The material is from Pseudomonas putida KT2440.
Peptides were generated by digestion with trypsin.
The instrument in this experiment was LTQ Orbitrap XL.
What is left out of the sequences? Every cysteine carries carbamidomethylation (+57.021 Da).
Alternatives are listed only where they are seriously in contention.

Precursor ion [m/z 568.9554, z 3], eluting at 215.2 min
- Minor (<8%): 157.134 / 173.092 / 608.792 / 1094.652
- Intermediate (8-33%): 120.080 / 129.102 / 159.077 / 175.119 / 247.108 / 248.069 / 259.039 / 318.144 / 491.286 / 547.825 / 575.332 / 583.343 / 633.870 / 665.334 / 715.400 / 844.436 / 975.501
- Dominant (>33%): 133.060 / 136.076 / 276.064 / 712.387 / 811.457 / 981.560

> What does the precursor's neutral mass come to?
1703.844 Da [(m/z − 1.00728) × 3].

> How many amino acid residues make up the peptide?
14 amino acid residues.

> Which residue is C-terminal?
R (arginine).

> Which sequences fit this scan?
* DCYTALGIVHTLWR, probability 0.99

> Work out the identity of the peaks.
y1 175.119, y4 575.332, y5 712.387, y6 811.457, y8 981.560, y8(2+) 491.286, y9 1094.652, y9(2+) 547.825, y10(2+) 583.343, y11(2+) 633.870, y12(2+) 715.400, b2 276.064, a2 248.069, int TA 173.092, imm. Y 136.076

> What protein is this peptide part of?
GTP pyrophosphokinase (relA, Q88MB8), residues 299 to 312.

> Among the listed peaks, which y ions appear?
y1, y4, y5, y6, y8, y9, y10, y11 and y12.

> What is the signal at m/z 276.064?
The identity of the m/z 276.064 peak is b2: the first 2 residues (DC), charge 1+.